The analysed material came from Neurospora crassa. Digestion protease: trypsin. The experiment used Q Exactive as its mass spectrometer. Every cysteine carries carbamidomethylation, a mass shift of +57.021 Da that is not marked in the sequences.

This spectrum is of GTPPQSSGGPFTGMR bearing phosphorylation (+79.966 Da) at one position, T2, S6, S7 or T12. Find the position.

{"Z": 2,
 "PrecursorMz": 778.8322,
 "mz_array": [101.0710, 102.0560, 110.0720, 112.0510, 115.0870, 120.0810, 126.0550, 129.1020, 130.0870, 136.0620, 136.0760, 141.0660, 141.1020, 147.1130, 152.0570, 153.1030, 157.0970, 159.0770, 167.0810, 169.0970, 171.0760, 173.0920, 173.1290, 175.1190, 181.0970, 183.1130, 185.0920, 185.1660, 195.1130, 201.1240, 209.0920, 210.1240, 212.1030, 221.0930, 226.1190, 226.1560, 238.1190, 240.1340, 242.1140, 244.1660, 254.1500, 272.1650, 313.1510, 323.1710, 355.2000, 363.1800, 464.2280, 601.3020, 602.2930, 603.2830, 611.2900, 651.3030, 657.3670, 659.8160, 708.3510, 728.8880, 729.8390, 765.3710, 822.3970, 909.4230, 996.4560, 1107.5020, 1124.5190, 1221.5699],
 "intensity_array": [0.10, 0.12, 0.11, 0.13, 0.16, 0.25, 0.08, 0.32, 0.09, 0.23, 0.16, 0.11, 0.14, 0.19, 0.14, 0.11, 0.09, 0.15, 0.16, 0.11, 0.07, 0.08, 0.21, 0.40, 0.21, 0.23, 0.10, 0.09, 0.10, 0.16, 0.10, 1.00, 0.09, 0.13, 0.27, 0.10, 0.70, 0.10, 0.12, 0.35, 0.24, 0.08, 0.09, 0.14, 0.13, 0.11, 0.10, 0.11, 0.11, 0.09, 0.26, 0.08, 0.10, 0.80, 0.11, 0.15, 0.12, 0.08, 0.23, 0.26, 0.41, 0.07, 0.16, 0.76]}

Placement on T2 fits y13^2+ at 659.8160, y10 at 996.4560 and y12 at 1221.5699; placement on S6 does not. Ion(s) y13^2+ at 659.8160, y10 at 996.4560 and y12 at 1221.5699: match for T2, no match for S7. y5 at 611.2900, y13^2+ at 659.8160 and y12 at 1221.5699 can be explained by T2 but not by T12. The modification is placed on T2, which gives GT(ph)PPQSSGGPFTGMR.

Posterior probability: 0.99
Peak assignments: {"659.82": "y13^2+", "1221.57": "y12", "238.12": "b3-98", "996.46": "y10", "175.12": "y1", "226.12": "internal-PQ", "611.29": "y5", "909.42": "y9", "120.08": "immonium F", "822.40": "y8", "1124.52": "y11", "159.08": "internal-TG", "323.17": "internal-PPQ", "729.84": "parent-98^2+", "141.07": "b2-98", "363.18": "y3", "708.35": "y6", "101.07": "immonium Q", "464.23": "y4", "195.11": "internal-PP", "212.10": "internal-GGP", "313.15": "internal-PQS", "765.37": "y7", "651.30": "y13-17^2+", "1107.50": "y11-17"}